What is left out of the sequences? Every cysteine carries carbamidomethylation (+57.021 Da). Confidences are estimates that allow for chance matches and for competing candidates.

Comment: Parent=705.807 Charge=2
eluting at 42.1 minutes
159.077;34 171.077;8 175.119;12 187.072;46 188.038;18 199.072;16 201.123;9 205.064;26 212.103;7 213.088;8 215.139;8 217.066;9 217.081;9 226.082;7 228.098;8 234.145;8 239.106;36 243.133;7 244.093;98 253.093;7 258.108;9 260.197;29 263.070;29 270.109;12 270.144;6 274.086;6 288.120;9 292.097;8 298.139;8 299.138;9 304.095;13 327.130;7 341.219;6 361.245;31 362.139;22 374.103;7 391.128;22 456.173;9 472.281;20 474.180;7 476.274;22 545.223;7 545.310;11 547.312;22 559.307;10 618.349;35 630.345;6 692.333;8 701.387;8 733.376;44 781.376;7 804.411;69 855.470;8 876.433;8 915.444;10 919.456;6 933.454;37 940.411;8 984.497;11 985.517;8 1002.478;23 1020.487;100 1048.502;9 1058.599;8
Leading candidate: EGGM(ox)SEEQAAVMR (prob. 99%)
Elemental formula: C54H91N17O23S2 | Calculated monoisotopic mass: 1409.5915 Da | Intensity explained: 49% | Backbone bonds with an ion: 8 of 12 | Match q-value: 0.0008
Peak annotations: a2 = 159.077 | y1 = 175.119 | b2 = 187.072 | internal-GM(ox) = 205.064 | b3-H2O = 226.082 | b3 = 244.093 | internal-EQ = 258.108 | internal-GM(ox)S-H2O = 274.086 | internal-GM(ox)S = 292.097 | b4-CH4SO = 327.130 | b4 = 391.128 | y4 = 476.274 | y5 = 547.312 | y7 = 804.411 | y8-H2O = 915.444 | y8 = 933.454 | y9-H2O = 1002.478 | y9 = 1020.487

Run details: Proteins were cut into peptides with trypsin. The measurements were made on Q Exactive.